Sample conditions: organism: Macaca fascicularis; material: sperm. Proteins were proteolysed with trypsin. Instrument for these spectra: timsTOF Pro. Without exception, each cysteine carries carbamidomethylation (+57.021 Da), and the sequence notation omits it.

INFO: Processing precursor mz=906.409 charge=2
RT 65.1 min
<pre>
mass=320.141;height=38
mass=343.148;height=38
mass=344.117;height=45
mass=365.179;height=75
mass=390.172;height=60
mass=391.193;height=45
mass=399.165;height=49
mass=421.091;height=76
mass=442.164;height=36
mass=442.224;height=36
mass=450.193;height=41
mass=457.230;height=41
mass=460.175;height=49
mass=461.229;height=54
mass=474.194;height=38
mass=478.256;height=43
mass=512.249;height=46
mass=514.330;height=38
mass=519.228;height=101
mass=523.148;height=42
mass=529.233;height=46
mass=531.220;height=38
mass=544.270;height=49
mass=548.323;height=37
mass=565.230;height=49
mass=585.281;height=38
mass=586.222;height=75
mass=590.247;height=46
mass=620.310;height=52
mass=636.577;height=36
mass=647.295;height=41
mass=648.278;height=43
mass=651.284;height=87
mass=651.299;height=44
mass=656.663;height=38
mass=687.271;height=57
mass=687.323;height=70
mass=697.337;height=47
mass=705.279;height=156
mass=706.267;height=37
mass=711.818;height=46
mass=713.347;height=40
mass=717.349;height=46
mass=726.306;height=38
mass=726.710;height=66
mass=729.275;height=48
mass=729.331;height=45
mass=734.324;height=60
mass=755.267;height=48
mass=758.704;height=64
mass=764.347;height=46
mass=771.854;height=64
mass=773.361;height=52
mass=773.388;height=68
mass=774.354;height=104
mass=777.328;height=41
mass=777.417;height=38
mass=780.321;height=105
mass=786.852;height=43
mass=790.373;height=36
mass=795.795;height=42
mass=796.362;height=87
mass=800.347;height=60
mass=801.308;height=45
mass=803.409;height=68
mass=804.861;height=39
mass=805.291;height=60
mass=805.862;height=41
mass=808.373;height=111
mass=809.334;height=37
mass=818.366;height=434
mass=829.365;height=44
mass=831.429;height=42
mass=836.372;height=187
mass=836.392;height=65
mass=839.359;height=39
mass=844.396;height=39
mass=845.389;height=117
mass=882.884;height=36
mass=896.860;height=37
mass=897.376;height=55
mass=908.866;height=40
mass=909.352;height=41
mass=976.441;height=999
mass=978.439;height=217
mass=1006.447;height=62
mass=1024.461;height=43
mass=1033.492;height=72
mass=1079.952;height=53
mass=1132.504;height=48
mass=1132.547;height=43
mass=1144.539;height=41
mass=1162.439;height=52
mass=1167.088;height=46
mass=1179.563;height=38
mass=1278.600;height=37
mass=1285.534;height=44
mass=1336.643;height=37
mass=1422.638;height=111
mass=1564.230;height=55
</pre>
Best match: SGMTTGSTLPVEGGFWAN
Certainty: 0.60
Precursor neutral mass: 1810.803 Da
Fragment annotation:
390.172 → y3
460.175 → b5-18
519.228 → y4-18
651.284 → y6
705.279 → b8-18
780.321 → y7
808.373 → a9
818.366 → b9-18
836.372 → b9
976.441 → y9
1422.638 → b15